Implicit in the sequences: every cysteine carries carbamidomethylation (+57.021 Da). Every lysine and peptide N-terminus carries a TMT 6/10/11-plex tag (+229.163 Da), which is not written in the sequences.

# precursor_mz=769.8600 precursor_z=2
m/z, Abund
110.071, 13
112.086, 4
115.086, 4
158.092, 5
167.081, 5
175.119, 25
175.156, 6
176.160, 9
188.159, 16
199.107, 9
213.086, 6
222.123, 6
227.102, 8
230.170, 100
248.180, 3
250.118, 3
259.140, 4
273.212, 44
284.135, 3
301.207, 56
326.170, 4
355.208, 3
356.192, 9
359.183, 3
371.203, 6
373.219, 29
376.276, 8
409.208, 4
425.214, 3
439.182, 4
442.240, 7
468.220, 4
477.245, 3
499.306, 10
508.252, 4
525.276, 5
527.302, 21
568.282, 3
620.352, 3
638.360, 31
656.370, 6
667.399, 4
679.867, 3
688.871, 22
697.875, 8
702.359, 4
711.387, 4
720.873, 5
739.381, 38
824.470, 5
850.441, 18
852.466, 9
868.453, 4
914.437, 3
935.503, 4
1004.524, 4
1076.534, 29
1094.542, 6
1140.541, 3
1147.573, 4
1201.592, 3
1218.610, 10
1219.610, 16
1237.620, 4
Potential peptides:
- APEPDLM(ox)S(ph)PTR (confidence 99%)
Elemental formula: C59[13C]4H105N15[15N]O24PS
Theoretical neutral mass: 1537.7051 Da
Share of listed intensity explained: 57%
Bonds covered: 6 of 10
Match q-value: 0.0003
Source protein: Dedicator of cytokinesis protein 5 (DOCK5, Q9H7D0)
Species: Homo sapiens
Measured neutral mass: 1537.705 Da
Order taken from the database: P2-E3, P4-D5, M7-S8, P9-T10
Assignments: 175.119 y1 +R | 373.219 y3 +PT | 301.207 b1 +A | 527.302 b3 +PE | 739.381 b5 +PD | 852.466 b6 +L | 158.092 y1-NH3 | 259.140 y2-NH3 | 355.208 y3-H2O | 356.192 y3-NH3 | 442.240 y4-H3PO4 | 702.359 y6-H3PO4 | 914.437 y8-H3PO4 | 1140.541 y10-H3PO4 | 935.503 b7-CH4SO | 273.212 a1 | 499.306 a3 | 711.387 a5 | 824.470 a6 | 720.873 p-H3PO4++ | 326.170 internal PDL | 439.182 internal PEPD | 112.086 Imm-R-NH3 | 230.170 intact tag

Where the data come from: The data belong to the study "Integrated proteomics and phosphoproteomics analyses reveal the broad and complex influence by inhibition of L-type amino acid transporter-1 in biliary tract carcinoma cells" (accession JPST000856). Sample organism: Homo sapiens. Experimental condition: strain: KKU-100; material: biliary tract cancer cells; extract: IMAC phosphopeptide enrichment. Protein cleavage by trypsin. Measurements were performed with Q Exactive as the instrument.